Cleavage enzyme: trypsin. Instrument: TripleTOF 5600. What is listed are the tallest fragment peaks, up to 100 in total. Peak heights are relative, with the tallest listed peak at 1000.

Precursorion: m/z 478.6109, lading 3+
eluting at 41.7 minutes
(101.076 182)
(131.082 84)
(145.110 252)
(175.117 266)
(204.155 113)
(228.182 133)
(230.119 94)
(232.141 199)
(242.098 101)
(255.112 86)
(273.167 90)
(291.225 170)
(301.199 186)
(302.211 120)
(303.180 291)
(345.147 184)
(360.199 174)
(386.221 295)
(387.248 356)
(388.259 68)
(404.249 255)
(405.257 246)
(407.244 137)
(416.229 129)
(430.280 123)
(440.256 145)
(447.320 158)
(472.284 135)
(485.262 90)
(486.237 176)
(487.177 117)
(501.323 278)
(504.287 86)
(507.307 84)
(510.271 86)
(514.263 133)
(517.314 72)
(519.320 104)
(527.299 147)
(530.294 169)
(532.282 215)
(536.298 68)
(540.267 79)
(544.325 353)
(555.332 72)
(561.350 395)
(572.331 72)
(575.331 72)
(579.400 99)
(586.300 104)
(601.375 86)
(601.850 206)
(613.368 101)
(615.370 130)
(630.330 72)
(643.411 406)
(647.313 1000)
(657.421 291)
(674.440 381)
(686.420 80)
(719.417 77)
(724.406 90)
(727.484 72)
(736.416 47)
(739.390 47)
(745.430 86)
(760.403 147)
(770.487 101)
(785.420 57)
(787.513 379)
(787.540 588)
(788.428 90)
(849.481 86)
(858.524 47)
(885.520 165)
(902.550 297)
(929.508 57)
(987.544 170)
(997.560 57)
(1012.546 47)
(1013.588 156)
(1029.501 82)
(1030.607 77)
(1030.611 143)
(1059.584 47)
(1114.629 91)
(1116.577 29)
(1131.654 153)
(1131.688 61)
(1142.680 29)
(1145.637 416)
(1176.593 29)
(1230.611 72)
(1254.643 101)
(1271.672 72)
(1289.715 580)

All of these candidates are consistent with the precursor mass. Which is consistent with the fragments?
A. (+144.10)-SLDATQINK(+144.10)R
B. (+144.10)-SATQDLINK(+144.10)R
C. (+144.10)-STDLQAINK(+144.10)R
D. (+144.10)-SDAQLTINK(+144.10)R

Answer: B
Ion types: b and y; matched: 7 for A, 14 for B, 7 for C and 7 for D.

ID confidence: near certain, 99%
Annotated peaks:
- b5, 647.313
- y5, 787.540
- y3, 561.350
- y4, 674.440
- y3-NH3, 544.325
- y6, 902.550
- b3-H2O, 386.221
- b2, 303.180
- y4-NH3, 657.421
- y1, 175.117
- cleaved tag, 145.110
- b4, 532.282
- y9^2+, 601.850
- b1, 232.141
- y6-NH3, 885.520
- y2, 447.320
- y7-NH3, 1013.588
- y8, 1131.654
- b6, 760.403
- y7, 1030.611
- y5-NH3, 770.487
- y8-NH3, 1114.629
- a4, 504.287
- y7-NH3^2+, 507.307